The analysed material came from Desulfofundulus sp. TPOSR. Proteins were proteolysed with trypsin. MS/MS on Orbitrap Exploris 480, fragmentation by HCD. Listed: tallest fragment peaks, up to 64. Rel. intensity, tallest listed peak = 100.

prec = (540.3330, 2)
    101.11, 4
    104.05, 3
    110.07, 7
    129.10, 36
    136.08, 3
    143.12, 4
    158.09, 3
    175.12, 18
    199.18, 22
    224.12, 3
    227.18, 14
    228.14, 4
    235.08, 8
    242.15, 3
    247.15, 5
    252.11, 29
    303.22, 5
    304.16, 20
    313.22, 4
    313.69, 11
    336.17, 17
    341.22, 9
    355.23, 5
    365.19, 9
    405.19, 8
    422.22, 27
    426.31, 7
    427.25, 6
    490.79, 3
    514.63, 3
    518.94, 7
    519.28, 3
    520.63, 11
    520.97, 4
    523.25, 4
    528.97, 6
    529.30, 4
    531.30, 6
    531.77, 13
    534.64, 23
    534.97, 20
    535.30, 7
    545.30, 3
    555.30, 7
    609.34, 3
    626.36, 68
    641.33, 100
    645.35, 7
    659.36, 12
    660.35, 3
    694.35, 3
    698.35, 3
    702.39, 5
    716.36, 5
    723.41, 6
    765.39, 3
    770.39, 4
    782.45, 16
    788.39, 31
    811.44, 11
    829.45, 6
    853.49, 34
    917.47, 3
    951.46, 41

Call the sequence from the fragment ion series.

Converting the precursor at m/z 540.3330 (2+) to neutral mass gives 1078.651 Da.

y-ion series, C-terminus onward, starting at 19.018 (water plus a proton):
y1 175.12: +156.10 = R
y2 303.22: +128.10 = K
y(n) 626.36: +323.14 = perhaps H + W (order unknown)
y(n) 782.45: +156.09 = perhaps R, or G + V (order unknown)
y(n) 853.49: +71.04 = A
End of the y ladder to MH+: 226.17 = a gap consistent with L/I + L/I

Starting from a proton (1.007), the b series reads from the N-terminus:
b2 227.18: +226.17 = a gap consistent with L/I + L/I
b(n) 355.23: +128.05 = perhaps Q, or A + G (order unknown)

Between the cleavages of b 355.23 and y 782.45, by the precursor mass: 57.01 = G
Between the cleavages of b 355.23 and y 626.36, by the precursor mass: 99.08 = V

What the steps support is {226.17}AGV{323.14}KR; they leave the rest open.

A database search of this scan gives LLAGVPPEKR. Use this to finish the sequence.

LL accounts for the 226.17 gap (calc. 226.168).
PPE accounts for the 323.14 gap (calc. 323.148).
Peptide mass: 1078.650 Da (calculated).

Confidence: 0.99
Explained peaks: [(175.12, "y1"), (303.22, "y2"), (626.36, "y5"), (313.69, "y5(2+)"), (782.45, "y7"), (853.49, "y8"), (427.25, "y8(2+)"), (227.18, "b2"), (355.23, "b4"), (158.09, "y1-NH3"), (199.18, "a2"), (228.14, "int. AGV"), (242.15, "int. LAG"), (341.22, "int. LAGV"), (101.11, "imm. K")]